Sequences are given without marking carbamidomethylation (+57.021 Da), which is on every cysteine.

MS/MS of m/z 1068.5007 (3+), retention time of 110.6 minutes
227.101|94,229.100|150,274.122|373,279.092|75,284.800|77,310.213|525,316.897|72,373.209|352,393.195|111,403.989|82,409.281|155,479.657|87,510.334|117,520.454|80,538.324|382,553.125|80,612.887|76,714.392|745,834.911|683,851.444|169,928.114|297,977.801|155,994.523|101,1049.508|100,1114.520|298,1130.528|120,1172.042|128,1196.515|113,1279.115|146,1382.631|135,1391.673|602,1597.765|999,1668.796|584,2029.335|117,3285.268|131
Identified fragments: y6 at 714.392; y7 +H at 851.444; y15 at 1668.796; y15(2+) at 834.911; y20(2+) at 1114.520; y21(2+) +D at 1172.042; y23(2+) +TL at 1279.115; b3 +AAM at 274.122
Sequence: AAMFPETLDEGMQ(+0.98)IPSTQFDAAHPTNVQR
Match probability: 70%

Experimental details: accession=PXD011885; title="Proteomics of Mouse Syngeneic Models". The material is from Mus musculus. Sample conditions: strain: MC38; tumor type: colorectal cancer; extract: membrane-enriched fraction. The protein sample was treated with trypsin for digestion. Acquisition details: instrument Q Exactive, fragmentation HCD.